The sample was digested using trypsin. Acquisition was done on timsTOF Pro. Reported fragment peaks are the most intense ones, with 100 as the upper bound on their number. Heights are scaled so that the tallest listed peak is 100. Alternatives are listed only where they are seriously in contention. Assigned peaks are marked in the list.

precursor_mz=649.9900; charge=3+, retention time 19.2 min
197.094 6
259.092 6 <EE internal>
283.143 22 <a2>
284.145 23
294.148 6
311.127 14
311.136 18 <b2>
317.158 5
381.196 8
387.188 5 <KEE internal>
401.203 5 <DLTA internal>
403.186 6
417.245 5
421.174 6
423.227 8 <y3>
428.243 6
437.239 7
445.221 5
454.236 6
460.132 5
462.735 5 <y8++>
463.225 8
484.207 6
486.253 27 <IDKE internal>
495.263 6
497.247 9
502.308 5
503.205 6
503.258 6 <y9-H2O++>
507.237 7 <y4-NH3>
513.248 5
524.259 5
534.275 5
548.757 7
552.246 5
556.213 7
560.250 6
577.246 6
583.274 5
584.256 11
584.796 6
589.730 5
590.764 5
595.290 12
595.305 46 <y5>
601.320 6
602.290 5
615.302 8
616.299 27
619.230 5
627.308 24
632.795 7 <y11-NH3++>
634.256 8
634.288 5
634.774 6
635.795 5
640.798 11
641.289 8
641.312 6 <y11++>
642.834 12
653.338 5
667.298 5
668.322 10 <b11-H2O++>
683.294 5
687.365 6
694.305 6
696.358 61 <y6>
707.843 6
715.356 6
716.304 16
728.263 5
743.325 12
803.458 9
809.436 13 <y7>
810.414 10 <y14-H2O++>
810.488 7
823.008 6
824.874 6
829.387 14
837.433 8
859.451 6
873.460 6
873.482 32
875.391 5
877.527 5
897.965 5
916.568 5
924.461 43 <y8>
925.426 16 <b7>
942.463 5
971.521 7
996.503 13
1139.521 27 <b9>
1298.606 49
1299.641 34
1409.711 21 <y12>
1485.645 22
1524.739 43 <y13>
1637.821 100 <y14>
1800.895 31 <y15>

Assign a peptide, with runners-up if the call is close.
- FYIDKEEVDLTATEFK, 99%

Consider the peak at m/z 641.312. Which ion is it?
What appears at m/z 641.312 is y11++, namely the last 11 residues (EEVDLTATEFK), charge 2+.

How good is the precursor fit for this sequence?
Since the calculated m/z is 649.9911, the error works out to -1.6 ppm.

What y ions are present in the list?
y3, y5, y6, y7, y8, y11, y12, y13, y14 and y15.

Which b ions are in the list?
b2, b7 and b9.